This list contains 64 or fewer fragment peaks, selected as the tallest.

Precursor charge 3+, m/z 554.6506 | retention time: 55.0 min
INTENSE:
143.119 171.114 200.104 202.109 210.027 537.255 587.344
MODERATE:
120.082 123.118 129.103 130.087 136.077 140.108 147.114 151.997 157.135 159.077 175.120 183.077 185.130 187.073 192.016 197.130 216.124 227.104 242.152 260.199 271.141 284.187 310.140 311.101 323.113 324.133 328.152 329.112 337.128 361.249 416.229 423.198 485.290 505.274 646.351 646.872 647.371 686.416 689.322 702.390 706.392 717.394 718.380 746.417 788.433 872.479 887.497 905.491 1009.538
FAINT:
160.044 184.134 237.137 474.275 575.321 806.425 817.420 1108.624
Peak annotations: {"y1 +K": 147.114, "y2 +L": 260.199, "y3 +T": 361.249, "y5 +PE": 587.344, "y6 +V": 686.416, "y8 +GE": 872.479, "y9 +H": 1009.538, "y9^2+": 505.274, "y12^2+ +AIV": 646.872, "y14^2+ +AQ": 746.417, "b2 +GL": 171.114, "b3 +A": 242.152, "y1-H2O": 129.103, "y1-NH3": 130.087, "y4-NH3^2+": 237.137, "y13-NH3^2+": 702.390, "a2": 143.119, "internal AQA": 271.141, "internal PET-H2O": 310.140, "internal HGE": 324.133, "internal PET": 328.152, "y12^2+ 13C": 647.371}
Match: GLAQAIVHGEVPETLK - 99%
Formula: C74H124N20O23
Calculated mass: 1660.9148 Da
Precursor error: +9.1 ppm
Share of listed intensity explained: 42%
Backbone bonds with an ion: 10 of 15
Source protein: ATP-dependent Clp protease ATP-binding subunit ClpC1 (clpC1, A0R574)
Observed mass: 1660.930 Da

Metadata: The sample was taken from Mycolicibacterium smegmatis MC2 155. Recorded for this sample: strain: MC2155; treatment: anti-FLAG co-immunoprecipitation. Protease for the digest: trypsin. The mass spectrometer used for acquisition was Q Exactive.